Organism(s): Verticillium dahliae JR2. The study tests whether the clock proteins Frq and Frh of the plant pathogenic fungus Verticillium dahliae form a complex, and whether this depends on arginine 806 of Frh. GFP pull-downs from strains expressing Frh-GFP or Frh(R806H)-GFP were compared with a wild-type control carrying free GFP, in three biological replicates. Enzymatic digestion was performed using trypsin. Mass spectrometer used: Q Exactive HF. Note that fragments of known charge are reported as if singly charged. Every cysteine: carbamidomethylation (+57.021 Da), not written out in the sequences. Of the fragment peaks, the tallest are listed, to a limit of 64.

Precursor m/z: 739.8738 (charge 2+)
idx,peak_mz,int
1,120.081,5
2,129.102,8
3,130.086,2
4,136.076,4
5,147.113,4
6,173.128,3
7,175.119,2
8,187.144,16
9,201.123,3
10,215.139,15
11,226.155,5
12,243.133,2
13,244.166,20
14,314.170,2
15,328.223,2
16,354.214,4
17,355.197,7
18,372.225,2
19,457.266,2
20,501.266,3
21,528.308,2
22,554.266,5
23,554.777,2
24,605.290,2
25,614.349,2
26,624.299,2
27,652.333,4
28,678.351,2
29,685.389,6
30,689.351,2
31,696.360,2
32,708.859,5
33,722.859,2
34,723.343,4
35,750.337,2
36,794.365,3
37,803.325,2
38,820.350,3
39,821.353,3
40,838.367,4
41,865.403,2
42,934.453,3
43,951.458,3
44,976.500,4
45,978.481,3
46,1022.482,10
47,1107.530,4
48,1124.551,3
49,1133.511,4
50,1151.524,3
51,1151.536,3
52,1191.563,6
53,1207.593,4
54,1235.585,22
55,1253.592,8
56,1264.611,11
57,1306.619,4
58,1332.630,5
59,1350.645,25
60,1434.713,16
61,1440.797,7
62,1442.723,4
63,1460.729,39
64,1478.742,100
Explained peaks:
| m/z | ion |
|---|---|
| 147.113 | y_1 |
| 244.166 | y_2 |
| 372.225 | y_3 |
| 501.266 | y_4 |
| 614.349 | y_5 |
| 685.389 | y_6 |
| 838.367 | y_7 |
| 951.458 | y_8 |
| 1022.482 | y_9 |
| 1151.524 | y_10 |
| 1264.611 | y_11 |
| 689.351 | y_12^2 |
| 215.139 | b_2 |
| 328.223 | b_3 |
| 457.266 | b_4 |
| 528.308 | b_5 |
| 794.365 | b_7 |
| 865.403 | b_8 |
| 978.481 | b_9 |
| 1107.530 | b_10 |
| 1235.585 | b_11 |
| 1332.630 | b_12 |
| 129.102 | y_1-H2O |
| 130.086 | y_1-NH3 |
| 226.155 | y_2-H2O |
| 354.214 | y_3-H2O |
| 355.197 | y_3-NH3 |
| 820.350 | y_7-H2O |
| 1133.511 | y_10-H2O |
| 624.299 | y_11-NH3^2 |
| 187.144 | a_2 |
| 1207.593 | a_11 |
| 1478.742 | p |
| 314.170 | internal LEA |
Best match: TLLEAIDAIEQPK and a calcium ion in place of two protons (+37.947 Da), position not fixed by the fragments [probable, 90%]
Neutral mass: 1477.733 Da